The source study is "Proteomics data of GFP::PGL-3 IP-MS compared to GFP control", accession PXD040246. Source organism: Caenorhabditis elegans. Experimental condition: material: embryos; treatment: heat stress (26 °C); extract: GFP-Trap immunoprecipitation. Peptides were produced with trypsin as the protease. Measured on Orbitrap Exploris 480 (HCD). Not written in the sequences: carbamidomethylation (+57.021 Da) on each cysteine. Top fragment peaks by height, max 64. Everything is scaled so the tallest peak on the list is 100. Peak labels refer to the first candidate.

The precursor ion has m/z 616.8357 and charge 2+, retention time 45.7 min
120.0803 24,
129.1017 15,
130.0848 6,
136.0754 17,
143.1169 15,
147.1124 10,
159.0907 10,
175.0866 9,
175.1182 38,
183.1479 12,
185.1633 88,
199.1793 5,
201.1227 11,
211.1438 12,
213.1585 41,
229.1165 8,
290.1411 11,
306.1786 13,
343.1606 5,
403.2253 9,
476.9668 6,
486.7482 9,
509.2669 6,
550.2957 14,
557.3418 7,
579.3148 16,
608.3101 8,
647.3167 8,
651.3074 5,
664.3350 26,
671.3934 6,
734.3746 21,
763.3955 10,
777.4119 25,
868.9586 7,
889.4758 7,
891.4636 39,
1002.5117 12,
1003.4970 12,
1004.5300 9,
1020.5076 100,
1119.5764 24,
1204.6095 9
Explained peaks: y1 +R 175.1182; y2 +D 290.1411; y3 +L 403.2253; y4 +F 550.2957; y5 +N 664.3350; y6 +L 777.4119; y7 +N 891.4636; y8 +E 1020.5076; y9 +V 1119.5764; b2 +IV 213.1585; y5-17 647.3167; y8-18 1002.5117; a2 185.1633; precursor-17^2+ 608.3101; internal-VE-28 201.1227; internal-VE 229.1165; internal-VEN 343.1606; immonium F 120.0803
Possible identities:
1) IVENLNFLDR (99%)
Mods: none; Molecular formula: C55H89N15O17; Mass error: +0.6 ppm; Matched intensity: 66%; From protein: F-box domain-containing protein (fbxa-167, O45285); Measured neutral mass: 1231.657 Da